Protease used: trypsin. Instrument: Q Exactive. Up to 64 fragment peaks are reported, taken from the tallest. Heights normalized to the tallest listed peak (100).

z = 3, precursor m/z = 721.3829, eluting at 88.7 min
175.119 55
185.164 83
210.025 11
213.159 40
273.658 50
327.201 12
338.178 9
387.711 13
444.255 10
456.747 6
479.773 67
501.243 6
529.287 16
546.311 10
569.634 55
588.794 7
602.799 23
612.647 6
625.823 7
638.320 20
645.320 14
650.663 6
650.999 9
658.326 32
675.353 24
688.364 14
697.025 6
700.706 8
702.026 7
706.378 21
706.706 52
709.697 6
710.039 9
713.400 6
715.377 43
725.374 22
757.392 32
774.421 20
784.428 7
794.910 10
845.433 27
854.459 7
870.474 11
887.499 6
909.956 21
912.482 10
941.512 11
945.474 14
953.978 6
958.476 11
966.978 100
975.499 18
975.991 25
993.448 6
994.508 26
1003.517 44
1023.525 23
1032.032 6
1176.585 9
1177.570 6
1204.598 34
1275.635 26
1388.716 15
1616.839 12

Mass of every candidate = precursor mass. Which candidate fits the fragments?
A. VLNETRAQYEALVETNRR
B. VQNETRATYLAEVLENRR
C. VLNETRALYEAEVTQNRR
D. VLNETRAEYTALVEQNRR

Which one? A, VLNETRAQYEALVETNRR.

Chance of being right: 0.99
Peak labels: [(175.119, "y1"), (185.164, "a2"), (213.159, "b2"), (273.658, "y4^2"), (327.201, "b3"), (338.178, "y5^2"), (387.711, "y6^2"), (444.255, "y7^2"), (456.747, "b8^2"), (479.773, "y8^2"), (501.243, "int(NETR)"), (529.287, "y4-NH3"), (546.311, "y4"), (602.799, "b10^2"), (612.647, "y15^3"), (625.823, "y10^2"), (638.320, "b11^2"), (650.663, "y16^3"), (650.999, "y16^3 isotope"), (658.326, "y5-NH3"), (675.353, "y5"), (713.400, "b6"), (715.377, "precursor-H2O^3"), (725.374, "y12^2"), (757.392, "y6-NH3"), (774.421, "y6"), (784.428, "b7"), (794.910, "y13-NH3^2"), (845.433, "y14-NH3^2"), (870.474, "y7-NH3"), (887.499, "y7"), (909.956, "y15-NH3^2"), (912.482, "b8"), (941.512, "y8-NH3"), (966.978, "y16-NH3^2"), (975.499, "y16^2"), (994.508, "b17^2"), (1023.525, "y17-NH3^2"), (1032.032, "y17^2"), (1204.598, "b10"), (1275.635, "b11"), (1388.716, "b12"), (1616.839, "b14")]